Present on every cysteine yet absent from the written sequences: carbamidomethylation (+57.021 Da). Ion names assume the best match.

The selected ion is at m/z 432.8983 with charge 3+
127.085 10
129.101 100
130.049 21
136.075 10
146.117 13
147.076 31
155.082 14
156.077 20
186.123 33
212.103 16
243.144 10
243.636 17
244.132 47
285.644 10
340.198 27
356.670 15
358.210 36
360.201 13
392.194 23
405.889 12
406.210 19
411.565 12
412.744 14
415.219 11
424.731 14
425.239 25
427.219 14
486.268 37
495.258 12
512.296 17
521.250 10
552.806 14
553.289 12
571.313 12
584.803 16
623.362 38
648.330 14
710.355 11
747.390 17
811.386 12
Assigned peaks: 129.101 (y1-H2O), 186.123 (y2-H2O), 243.144 (y3-H2O), 244.132 (y3-NH3), 340.198 (y4-H2O), 358.210 (y4), 392.194 (b8++), 411.565 (prec-CH4SO+++), 427.219 (prec-NH3+++), 571.313 (y7), 584.803 (y13++)
Proposed peptide: KAGKGM[Oxidation]HGGVPGGK
ID confidence: high
Modifications: oxidation on M6
Chemical formula: C54H93N19O16S
Monoisotopic mass: 1295.6768 Da
Error: -2.9 ppm
Explained intensity: 41%
Bond coverage: 4 of 13
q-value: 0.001
Species: Homo sapiens
Residues whose order the peaks leave open: A2-H7, G9-V10, P11-K14

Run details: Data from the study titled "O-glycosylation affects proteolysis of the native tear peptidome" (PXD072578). The sample comes from Homo sapiens. Sample conditions: material: tear fluid; extract: endogenous peptides (10 kDa filtrate). Enzyme field: none; sample not digested. Fragmentation was carried out by HCD, with Orbitrap Eclipse as the instrument.